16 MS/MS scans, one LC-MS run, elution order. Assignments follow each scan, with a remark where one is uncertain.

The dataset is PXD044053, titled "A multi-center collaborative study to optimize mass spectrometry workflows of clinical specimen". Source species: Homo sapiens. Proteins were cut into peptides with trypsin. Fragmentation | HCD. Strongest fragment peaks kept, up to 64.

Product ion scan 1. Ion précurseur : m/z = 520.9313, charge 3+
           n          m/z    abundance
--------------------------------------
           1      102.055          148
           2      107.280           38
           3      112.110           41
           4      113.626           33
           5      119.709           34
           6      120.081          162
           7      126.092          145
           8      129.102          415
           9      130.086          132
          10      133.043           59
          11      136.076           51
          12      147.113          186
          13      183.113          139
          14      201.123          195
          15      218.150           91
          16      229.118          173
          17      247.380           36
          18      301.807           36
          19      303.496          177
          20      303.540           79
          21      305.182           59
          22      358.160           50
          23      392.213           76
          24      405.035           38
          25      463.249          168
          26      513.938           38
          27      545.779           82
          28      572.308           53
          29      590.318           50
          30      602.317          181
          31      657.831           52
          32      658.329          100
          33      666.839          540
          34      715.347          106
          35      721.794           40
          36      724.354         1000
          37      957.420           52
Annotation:
- 147.113: y1
- 218.150: y2
- 305.182: y3
- 392.213: y4
- 463.249: y5
- 545.779: y10 2+
- 602.317: y11 2+
- 666.839: y12 2+
- 724.354: y13 2+
- 229.118: b2
- 358.160: b3
- 129.102: y1-H2O
- 130.086: y1-NH3
- 657.831: y12-H2O 2+
- 658.329: y12-NH3 2+
- 715.347: y13-H2O 2+
- 201.123: a2
- 102.055: imm E
- 126.092: imm K(ac)-NH3
Peptide call: LDELRDEGK[+42.0106]ASSAK (prob. 80%)

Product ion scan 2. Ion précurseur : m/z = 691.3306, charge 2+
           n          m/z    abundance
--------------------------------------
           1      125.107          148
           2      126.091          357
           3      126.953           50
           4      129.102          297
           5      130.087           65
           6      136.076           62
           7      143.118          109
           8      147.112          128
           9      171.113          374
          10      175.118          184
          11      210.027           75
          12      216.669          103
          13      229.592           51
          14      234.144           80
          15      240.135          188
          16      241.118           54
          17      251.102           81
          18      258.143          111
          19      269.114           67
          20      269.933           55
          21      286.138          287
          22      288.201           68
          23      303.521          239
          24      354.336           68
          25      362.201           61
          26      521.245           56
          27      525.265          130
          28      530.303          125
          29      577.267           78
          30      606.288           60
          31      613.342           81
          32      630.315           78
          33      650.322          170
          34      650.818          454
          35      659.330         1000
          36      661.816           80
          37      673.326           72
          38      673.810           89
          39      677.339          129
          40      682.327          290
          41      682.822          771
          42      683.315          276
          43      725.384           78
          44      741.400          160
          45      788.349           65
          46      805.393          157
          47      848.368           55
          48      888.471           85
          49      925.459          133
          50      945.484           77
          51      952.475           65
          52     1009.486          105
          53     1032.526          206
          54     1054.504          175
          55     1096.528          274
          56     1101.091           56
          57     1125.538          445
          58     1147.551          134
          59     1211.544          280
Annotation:
- 175.118: y1
- 288.201: y2
- 530.303: y4
- 677.339: y5
- 805.393: y6
- 952.475: y7
- 1009.486: y8
- 1096.528: y9
- 1211.544: y10
- 606.288: y10 2+
- 171.113: b1
- 286.138: b2
- 577.267: b5
- 613.342: y5-CH4SO
- 741.400: y6-CH4SO
- 888.471: y7-CH4SO
- 945.484: y8-CH4SO
- 1032.526: y9-CH4SO
- 1147.551: y10-CH4SO
- 269.114: b2-NH3
- 143.118: a1
- 258.143: a2
- 659.330: parent-CH4SO 2+
- 682.327: parent-H2O 2+
- 682.822: parent-NH3 2+
Peptide call: [+42.0106]-KDSGFQM[+15.9949]NQLR (prob. 85%)
Monoisotopic mass: 1380.6456 Da
Precursor error: +0.8 ppm
Bond coverage: 9 of 10
Taxon: Homo sapiens

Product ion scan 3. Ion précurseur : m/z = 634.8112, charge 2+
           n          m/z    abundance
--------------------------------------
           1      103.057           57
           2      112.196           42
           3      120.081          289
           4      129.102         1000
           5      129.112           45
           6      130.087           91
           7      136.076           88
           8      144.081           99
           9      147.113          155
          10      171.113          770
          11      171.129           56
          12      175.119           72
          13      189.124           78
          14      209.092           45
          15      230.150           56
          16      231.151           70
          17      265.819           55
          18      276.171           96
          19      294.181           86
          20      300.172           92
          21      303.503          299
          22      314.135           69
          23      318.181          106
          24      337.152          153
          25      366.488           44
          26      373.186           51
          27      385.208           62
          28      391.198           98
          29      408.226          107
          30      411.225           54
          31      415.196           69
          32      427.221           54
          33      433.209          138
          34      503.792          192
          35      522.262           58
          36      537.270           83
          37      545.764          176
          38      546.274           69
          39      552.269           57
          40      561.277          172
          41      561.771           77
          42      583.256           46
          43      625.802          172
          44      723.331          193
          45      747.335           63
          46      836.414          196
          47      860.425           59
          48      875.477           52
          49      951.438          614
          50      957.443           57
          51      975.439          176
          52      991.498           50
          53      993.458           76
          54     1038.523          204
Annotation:
- 147.113: y1
- 294.181: y2
- 408.226: y3
- 537.270: y4
- 723.331: y6
- 836.414: y7
- 951.438: y8
- 318.181: b2
- 433.209: b3
- 975.439: b8
- 129.102: y1-H2O
- 130.087: y1-NH3
- 276.171: y2-H2O
- 391.198: y3-NH3
- 300.172: b2-H2O
- 415.196: b3-H2O
- 957.443: b8-H2O
- 625.802: parent-H2O 2+
- 120.081: imm F
Peptide call: [+42.0106]-FKDLGEENFK (prob. 80%) or FK[+42.0106]DLGEENFK (prob. 5%)
Positional isomers that this scan does not fully resolve.
Taxon: Homo sapiens

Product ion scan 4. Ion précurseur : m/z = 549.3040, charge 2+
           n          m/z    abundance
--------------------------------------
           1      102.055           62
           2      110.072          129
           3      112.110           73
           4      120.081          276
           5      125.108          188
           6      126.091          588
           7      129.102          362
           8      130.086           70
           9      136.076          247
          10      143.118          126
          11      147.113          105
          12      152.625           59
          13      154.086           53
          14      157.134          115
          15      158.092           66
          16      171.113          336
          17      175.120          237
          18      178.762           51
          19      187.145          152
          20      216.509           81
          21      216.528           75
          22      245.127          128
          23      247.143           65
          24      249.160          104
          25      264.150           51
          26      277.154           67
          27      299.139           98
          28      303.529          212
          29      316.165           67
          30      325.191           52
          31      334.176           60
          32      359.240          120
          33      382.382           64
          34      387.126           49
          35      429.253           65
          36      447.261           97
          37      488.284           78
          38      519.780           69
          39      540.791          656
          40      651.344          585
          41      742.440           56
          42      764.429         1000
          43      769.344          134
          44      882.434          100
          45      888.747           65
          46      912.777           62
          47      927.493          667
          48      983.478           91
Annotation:
- 175.120: y1
- 359.240: y3
- 488.284: y4
- 651.344: y5
- 764.429: y6
- 927.493: y7
- 171.113: b1
- 334.176: b2
- 447.261: b3
- 158.092: y1-NH3
- 316.165: b2-H2O
- 429.253: b3-H2O
- 143.118: a1
- 540.791: parent-NH3 2+
- 249.160: internal YL-CO
- 277.154: internal YL
- 102.055: imm E
- 136.076: imm Y
Peptide call: [+42.0106]-KYLYEIAR (prob. 90%)
Monoisotopic mass: 1096.5917 Da
Precursor error: +1.6 ppm
Bond coverage: 6 of 7

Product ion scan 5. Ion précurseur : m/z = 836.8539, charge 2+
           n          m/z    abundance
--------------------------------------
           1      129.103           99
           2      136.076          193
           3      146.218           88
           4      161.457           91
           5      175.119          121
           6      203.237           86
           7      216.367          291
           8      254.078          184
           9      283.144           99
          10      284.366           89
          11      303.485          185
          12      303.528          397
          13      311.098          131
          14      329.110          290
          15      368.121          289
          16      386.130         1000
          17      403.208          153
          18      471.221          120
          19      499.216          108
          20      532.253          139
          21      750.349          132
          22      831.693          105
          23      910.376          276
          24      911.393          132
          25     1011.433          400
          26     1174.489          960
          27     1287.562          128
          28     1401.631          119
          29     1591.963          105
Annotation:
- 175.119: y1
- 403.208: y3
- 532.253: y4
- 750.349: y6
- 910.376: y7
- 1011.433: y8
- 1174.489: y9
- 1287.562: y10
- 1401.631: y12
- 329.110: b3
- 386.130: b4
- 499.216: b5
- 254.078: b2-H2O
- 311.098: b3-H2O
- 368.121: b4-H2O
- 471.221: a5
- 136.076: imm Y
Peptide call: [+42.0106]-NDGGIYTC[+57.0215]FAENNR (prob. 85%)
Monoisotopic mass: 1671.6947 Da
Precursor error: -0.9 ppm
Bond coverage: 10 of 13
Taxon: Homo sapiens

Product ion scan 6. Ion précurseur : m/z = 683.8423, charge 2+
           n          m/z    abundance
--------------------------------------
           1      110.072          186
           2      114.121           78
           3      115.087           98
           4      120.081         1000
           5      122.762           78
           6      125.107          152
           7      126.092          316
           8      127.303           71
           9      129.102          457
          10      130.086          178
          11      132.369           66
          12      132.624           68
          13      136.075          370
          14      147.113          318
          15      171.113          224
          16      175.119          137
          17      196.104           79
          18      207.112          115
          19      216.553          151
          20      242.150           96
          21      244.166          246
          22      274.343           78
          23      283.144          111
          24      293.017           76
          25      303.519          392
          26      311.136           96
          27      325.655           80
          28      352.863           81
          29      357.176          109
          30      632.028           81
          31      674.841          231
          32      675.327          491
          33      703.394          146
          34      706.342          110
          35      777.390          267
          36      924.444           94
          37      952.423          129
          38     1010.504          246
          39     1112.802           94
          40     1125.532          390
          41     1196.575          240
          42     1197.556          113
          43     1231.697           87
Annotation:
- 175.119: y1
- 703.394: y6
- 1010.504: y9
- 1125.532: y10
- 1196.575: y11
- 171.113: b1
- 242.150: b2
- 357.176: b3
- 674.841: parent-H2O 2+
- 675.327: parent-NH3 2+
- 136.075: imm Y
Peptide call: [+42.0106]-KADGSYAAWLSR (prob. 30%) or K[+42.0106]ADGSYAAWLSR (prob. 5%)
Positional isomers that this scan does not fully resolve.

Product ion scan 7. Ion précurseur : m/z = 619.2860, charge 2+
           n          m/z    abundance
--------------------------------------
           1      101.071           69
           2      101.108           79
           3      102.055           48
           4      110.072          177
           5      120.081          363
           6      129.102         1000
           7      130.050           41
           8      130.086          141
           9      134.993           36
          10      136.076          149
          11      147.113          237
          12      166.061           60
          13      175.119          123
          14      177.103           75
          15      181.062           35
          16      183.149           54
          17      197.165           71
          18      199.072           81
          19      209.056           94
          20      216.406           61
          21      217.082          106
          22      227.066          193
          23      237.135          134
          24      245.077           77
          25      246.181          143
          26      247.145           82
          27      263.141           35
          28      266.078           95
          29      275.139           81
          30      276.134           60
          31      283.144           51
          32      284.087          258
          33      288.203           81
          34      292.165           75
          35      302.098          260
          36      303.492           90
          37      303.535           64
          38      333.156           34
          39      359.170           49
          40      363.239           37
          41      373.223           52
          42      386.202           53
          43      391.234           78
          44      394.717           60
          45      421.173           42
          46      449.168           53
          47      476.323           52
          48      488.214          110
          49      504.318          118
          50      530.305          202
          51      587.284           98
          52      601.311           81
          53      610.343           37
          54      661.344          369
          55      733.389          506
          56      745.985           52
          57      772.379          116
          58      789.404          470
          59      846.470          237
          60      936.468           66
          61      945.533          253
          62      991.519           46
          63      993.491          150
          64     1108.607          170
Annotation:
- 175.119: y1
- 288.203: y2
- 530.305: y4
- 661.344: y5
- 789.404: y6
- 936.468: y7
- 993.491: y8
- 245.077: b2
- 302.098: b3
- 449.168: b4
- 772.379: y6-NH3
- 227.066: b2-H2O
- 284.087: b3-H2O
- 130.050: a1
- 217.082: a2
- 421.173: a4
- 333.156: internal GFQ
- 101.071: imm Q
- 120.081: imm F
Peptide call: [+42.0106]-DSGFQMNQLR (prob. 80%)

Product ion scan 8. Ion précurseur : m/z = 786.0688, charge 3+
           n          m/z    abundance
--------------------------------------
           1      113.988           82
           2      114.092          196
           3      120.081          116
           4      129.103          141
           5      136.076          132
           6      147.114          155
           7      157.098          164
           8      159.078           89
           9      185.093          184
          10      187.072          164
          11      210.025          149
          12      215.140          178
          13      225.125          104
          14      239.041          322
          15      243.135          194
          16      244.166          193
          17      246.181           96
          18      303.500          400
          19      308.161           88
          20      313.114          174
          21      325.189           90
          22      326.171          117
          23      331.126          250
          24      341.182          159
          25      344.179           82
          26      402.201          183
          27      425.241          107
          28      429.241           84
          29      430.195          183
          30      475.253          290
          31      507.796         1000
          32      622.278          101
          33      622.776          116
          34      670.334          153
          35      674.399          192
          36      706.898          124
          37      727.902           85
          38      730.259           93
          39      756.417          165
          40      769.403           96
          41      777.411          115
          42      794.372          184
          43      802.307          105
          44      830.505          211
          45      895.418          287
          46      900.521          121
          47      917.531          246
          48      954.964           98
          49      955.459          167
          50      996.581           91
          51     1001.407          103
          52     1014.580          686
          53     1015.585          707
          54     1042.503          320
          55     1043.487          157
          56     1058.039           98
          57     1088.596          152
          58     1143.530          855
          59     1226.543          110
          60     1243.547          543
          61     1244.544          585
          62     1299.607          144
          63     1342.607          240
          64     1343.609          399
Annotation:
- 147.114: y1
- 246.181: y2
- 674.399: y6
- 830.505: y8
- 917.531: y9
- 1014.580: y10
- 507.796: y10 2+
- 243.135: b2
- 344.179: b3
- 1243.547: b12
- 622.278: b12 2+
- 1342.607: b13
- 129.103: y1-H2O
- 900.521: y9-NH3
- 996.581: y10-H2O
- 225.125: b2-H2O
- 326.171: b3-H2O
- 425.241: b4-H2O
- 114.092: a1
- 215.140: a2
- 341.182: internal VPSG
- 622.776: b12 2+ 13C
- 1015.585: y10 13C
- 1244.544: b12 13C
Peptide call: [+42.0106]-VTTVASHTSDSDVPSGVTEVVVK (prob. 35%)

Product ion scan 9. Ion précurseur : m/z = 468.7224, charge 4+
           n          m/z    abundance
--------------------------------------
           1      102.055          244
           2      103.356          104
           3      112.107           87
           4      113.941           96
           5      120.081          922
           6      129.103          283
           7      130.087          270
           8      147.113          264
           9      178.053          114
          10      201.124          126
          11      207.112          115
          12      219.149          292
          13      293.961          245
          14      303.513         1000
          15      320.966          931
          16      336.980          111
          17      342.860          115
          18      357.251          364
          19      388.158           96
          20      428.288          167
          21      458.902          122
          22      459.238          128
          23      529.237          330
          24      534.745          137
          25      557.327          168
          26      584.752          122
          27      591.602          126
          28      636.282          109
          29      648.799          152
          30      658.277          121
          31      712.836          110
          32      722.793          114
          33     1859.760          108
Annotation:
- 147.113: y1
- 357.251: y3
- 428.288: y4
- 557.327: y5
- 534.745: y10 2+
- 648.799: y12 2+
- 712.836: y14 2+
- 129.103: y1-H2O
- 130.087: y1-NH3
- 219.149: a2
- 102.055: imm E
- 120.081: imm F
Peptide call: VFSNGADLSGVTEEAPLK with a calcium ion in place of two protons (+37.947 Da) (unlocalised) (prob. 40%)

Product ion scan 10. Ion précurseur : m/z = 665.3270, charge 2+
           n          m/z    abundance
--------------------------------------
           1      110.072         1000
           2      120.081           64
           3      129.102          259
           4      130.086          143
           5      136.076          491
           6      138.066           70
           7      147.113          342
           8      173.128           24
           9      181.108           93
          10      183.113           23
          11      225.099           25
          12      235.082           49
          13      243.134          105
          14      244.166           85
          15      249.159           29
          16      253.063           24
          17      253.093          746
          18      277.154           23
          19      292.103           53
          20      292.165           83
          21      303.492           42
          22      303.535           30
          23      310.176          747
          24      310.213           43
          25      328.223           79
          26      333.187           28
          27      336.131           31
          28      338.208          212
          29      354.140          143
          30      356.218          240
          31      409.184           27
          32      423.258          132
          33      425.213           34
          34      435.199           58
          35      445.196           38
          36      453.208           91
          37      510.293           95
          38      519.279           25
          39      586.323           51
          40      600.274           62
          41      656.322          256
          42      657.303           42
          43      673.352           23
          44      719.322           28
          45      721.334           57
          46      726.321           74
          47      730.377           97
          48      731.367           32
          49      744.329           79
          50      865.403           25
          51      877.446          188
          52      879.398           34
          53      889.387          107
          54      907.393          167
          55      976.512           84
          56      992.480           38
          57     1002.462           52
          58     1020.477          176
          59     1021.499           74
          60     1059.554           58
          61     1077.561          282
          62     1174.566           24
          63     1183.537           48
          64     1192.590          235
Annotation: no assignments
Peptide call: unassigned

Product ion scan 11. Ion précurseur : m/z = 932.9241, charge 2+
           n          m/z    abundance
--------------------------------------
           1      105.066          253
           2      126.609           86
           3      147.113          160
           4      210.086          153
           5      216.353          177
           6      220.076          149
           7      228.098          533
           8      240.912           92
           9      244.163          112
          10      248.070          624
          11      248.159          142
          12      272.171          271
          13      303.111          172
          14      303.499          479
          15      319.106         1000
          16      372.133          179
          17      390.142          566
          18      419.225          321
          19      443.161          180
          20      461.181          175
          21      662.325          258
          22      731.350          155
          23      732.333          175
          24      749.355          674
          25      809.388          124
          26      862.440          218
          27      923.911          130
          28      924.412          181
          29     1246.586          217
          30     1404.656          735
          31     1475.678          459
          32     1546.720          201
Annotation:
- 147.113: y1
- 248.159: y2
- 419.225: y4
- 662.325: y6
- 749.355: y7
- 862.440: y8
- 1246.586: y11
- 1404.656: y13
- 1475.678: y14
- 1546.720: y15
- 809.388: y16 2+
- 248.070: b2
- 319.106: b3
- 390.142: b4
- 461.181: b5
- 731.350: y7-H2O
- 732.333: y7-NH3
- 372.133: b4-H2O
- 220.076: a2
- 923.911: parent-H2O 2+
- 924.412: parent-NH3 2+
- 303.111: internal C[+57.0215]AA
Peptide call: SC[+57.0215]AAAGTE[-18.0106]C[+57.0215]LISGWGNTK (prob. 75%) or SC[+57.0215]AAAGT[-18.0106]EC[+57.0215]LISGWGNTK (prob. 15%)
Positional isomers that this scan does not fully resolve.
Taxon: Sus scrofa

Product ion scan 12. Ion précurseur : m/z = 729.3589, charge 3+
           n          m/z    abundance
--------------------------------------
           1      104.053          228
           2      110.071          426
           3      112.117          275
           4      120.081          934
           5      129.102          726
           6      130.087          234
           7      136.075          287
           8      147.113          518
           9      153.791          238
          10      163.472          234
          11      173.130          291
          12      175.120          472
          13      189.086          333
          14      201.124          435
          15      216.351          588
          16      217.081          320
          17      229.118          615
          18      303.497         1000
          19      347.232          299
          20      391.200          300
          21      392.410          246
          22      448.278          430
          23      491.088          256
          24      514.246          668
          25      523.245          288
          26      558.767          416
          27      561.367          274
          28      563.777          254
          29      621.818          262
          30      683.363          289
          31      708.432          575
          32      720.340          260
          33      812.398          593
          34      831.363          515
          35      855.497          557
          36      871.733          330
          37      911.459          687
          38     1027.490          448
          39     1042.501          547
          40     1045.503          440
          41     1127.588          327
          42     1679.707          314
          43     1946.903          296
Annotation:
- 175.120: y1
- 683.363: y6
- 812.398: y7
- 911.459: y8
- 1042.501: y9
- 621.818: y11 2+
- 514.246: b4
- 831.363: b7
- 1045.503: b9
- 523.245: b9 2+
- 1027.490: b9-H2O
- 563.777: b10-H2O 2+
- 104.053: imm M
- 110.071: imm H
Peptide call: [+42.0106]-MRPSTDTITVMVENSHGLR (prob. 80%)

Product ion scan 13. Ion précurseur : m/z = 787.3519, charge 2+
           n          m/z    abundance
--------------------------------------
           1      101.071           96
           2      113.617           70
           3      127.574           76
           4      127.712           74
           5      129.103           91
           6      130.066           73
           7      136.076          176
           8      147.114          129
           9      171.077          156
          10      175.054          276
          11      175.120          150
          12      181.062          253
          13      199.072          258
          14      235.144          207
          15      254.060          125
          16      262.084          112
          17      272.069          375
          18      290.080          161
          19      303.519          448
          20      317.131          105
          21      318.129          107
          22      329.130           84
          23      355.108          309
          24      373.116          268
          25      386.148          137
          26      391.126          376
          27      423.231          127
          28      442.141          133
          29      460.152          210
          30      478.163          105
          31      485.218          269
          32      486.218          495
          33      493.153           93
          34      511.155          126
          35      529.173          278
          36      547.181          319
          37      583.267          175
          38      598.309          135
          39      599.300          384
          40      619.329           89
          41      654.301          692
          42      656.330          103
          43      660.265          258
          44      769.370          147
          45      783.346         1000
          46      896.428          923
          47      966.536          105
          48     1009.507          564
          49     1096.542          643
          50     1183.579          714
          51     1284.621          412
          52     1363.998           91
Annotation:
- 175.120: y1
- 423.231: y3
- 583.267: y4
- 654.301: y5
- 783.346: y6
- 896.428: y7
- 1009.507: y8
- 1096.542: y9
- 1183.579: y10
- 1284.621: y11
- 290.080: b2
- 391.126: b3
- 478.163: b4
- 272.069: b2-H2O
- 373.116: b3-H2O
- 460.152: b4-H2O
- 547.181: b5-H2O
- 660.265: b6-H2O
- 175.054: a1
- 262.084: a2
Peptide call: [+42.0106]-C[+57.0215]STSSLLEAC[+57.0215]TFR (prob. 90%)
Monoisotopic mass: 1572.6912 Da
Precursor error: -1.3 ppm
Bond coverage: 10 of 12
Taxon: Homo sapiens

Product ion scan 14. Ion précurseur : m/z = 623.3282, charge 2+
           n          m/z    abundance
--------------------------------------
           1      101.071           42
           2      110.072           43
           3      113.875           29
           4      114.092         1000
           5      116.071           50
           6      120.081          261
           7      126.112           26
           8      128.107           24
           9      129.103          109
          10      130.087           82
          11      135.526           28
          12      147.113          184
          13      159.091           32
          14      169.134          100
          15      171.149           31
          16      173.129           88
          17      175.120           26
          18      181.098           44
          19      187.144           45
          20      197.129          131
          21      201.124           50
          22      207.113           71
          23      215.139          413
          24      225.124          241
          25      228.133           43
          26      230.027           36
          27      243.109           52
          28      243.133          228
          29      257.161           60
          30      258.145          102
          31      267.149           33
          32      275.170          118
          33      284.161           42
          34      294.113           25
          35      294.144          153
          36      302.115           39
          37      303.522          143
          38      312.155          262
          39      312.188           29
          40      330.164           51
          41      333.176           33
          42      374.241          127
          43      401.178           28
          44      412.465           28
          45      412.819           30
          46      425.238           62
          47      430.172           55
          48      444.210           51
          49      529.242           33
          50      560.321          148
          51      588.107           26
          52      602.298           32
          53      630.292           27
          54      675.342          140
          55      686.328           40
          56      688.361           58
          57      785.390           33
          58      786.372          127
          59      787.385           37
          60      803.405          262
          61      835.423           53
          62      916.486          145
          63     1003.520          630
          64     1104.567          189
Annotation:
- 147.113: y1
- 275.170: y2
- 374.241: y3
- 560.321: y4
- 675.342: y5
- 803.405: y6
- 916.486: y7
- 1003.520: y8
- 1104.567: y9
- 243.133: b2
- 330.164: b3
- 686.328: b6
- 129.103: y1-H2O
- 130.087: y1-NH3
- 257.161: y2-H2O
- 258.145: y2-NH3
- 785.390: y6-H2O
- 786.372: y6-NH3
- 225.124: b2-H2O
- 312.155: b3-H2O
- 425.238: b4-H2O
- 114.092: a1
- 215.139: a2
- 173.129: internal SI-CO
- 201.124: internal SI
- 228.133: internal VQ
- 302.115: internal DW
- 430.172: internal QDW
- 444.210: internal SIQD
- 529.242: internal QDWV
- 101.071: imm Q
- 159.091: imm W
Peptide call: [+42.0106]-VTSIQDWVQK (prob. 85%)
Monoisotopic mass: 1244.6401 Da
Precursor error: +1.4 ppm
Bond coverage: 9 of 9
Taxon: Homo sapiens

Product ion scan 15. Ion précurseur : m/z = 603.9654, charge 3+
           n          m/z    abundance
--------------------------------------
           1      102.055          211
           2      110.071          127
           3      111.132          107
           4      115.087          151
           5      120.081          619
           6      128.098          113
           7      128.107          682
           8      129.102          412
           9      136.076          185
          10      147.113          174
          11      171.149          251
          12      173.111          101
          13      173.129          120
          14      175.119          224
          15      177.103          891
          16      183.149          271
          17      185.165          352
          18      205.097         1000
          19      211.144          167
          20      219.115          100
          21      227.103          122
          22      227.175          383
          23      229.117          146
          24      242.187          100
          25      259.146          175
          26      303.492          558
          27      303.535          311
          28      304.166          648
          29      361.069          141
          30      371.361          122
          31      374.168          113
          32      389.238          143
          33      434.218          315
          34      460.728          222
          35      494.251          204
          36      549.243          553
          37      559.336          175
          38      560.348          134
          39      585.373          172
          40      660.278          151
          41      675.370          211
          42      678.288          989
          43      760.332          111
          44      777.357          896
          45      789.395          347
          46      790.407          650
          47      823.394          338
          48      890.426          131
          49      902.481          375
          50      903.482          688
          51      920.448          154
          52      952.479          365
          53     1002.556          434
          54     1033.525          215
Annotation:
- 175.119: y1
- 434.218: y3
- 549.243: y4
- 678.288: y5
- 777.357: y6
- 890.426: y7
- 494.251: y8 2+
- 242.187: b2
- 823.394: b6
- 920.448: b7
- 460.728: b7 2+
- 1033.525: b8
- 660.278: y5-H2O
- 760.332: y6-NH3
- 374.168: internal FEP
- 102.055: imm E
- 120.081: imm F
Peptide call: LKSW[+31.9898]FEPLVEDMQR (prob. 85%)
Monoisotopic mass: 1808.8767 Da
Precursor error: -1.3 ppm
Bond coverage: 8 of 13
Taxon: Homo sapiens

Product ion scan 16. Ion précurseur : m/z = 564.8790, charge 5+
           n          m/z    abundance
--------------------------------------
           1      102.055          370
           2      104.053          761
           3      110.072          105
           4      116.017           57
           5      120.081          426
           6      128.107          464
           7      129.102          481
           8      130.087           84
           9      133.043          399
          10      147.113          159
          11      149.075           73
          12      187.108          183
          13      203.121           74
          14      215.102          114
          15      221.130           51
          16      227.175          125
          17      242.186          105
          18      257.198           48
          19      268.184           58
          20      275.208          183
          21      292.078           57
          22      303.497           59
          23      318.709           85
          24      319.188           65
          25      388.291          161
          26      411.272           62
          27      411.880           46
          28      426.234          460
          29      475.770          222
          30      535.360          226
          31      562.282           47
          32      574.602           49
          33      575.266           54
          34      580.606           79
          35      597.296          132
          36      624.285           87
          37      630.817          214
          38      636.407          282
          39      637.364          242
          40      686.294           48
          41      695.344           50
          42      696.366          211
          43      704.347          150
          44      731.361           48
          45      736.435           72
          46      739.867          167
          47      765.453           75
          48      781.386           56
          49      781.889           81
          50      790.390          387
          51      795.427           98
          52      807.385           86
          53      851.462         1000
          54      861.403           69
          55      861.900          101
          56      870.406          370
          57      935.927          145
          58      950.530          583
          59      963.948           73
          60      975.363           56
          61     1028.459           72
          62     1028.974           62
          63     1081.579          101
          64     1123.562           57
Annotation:
- 147.113: y1
- 275.208: y2
- 388.291: y3
- 535.360: y4
- 268.184: y4 2+
- 636.407: y5
- 318.709: y5 2+
- 765.453: y6
- 1123.562: y9
- 562.282: y9 2+
- 630.817: y10 2+
- 704.347: y11 2+
- 739.867: y12 2+
- 790.390: y13 2+
- 870.406: y14 2+
- 580.606: y14 3+
- 935.927: y15 2+
- 624.285: y15 3+
- 411.272: b3
- 637.364: b5
- 319.188: b5 2+
- 736.435: b6
- 851.462: b7
- 426.234: b7 2+
- 950.530: b8
- 475.770: b8 2+
- 1081.579: b9
- 963.948: b16 2+
- 1028.459: b17 2+
- 129.102: y1-H2O
- 130.087: y1-NH3
- 257.198: y2-H2O
- 695.344: y11-H2O 2+
- 731.361: y12-NH3 2+
- 781.386: y13-H2O 2+
- 861.403: y14-H2O 2+
- 861.900: y14-NH3 2+
- 128.107: a1
- 227.175: a2
- 187.108: internal VD-CO
- 215.102: internal VD
- 242.186: internal LK
- 292.078: internal MC[+57.0215]
- 102.055: imm E
- 104.053: imm M
- 110.072: imm H
- 120.081: imm F
- 133.043: imm C(cam)
- 781.889: y13-H2O 2+ 13C
Peptide call: [+42.0106]-LVRPEVDVMC[+57.0215]TAFHDNEETFLKK (prob. 75%)